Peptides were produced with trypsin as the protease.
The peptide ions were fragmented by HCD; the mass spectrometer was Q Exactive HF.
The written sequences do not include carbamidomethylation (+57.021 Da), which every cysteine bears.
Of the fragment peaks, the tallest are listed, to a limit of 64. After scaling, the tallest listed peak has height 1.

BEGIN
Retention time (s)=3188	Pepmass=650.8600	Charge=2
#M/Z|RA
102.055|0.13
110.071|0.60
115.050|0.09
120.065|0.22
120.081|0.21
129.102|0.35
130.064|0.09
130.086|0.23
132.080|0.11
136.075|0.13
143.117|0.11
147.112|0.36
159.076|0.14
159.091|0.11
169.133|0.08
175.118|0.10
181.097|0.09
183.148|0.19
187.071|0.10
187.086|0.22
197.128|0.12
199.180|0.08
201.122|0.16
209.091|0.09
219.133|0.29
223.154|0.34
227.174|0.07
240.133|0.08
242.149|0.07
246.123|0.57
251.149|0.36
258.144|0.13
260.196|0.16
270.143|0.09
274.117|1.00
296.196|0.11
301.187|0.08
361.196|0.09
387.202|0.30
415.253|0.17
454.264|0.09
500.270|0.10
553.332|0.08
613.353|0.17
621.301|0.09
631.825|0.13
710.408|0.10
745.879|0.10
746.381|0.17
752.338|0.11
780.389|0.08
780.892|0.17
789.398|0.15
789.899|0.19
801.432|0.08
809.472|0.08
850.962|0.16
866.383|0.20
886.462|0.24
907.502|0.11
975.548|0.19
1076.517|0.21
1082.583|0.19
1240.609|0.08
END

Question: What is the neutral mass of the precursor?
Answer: From (m/z − 1.00728) × 2 we get 1299.705 Da.

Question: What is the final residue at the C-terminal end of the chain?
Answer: T (threonine).

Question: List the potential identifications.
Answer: SWLLEKEPVVT 99%

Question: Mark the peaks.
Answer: 274.117 (b2), 246.123 (a2), 387.202 (b3), 219.133 (y2), 886.462 (b7), 120.065 (y1), 1082.583 (b9), 415.253 (y4), 201.122 (y2-H2O), 102.055 (y1-H2O), 159.091 (imm W), 296.196 (PVV internal), 500.270 (LEKE internal), 454.264 (KEPV internal), 801.432 (y7)

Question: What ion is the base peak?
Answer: That peak, m/z 274.117, is b2: the first 2 residues (SW), charge 1+.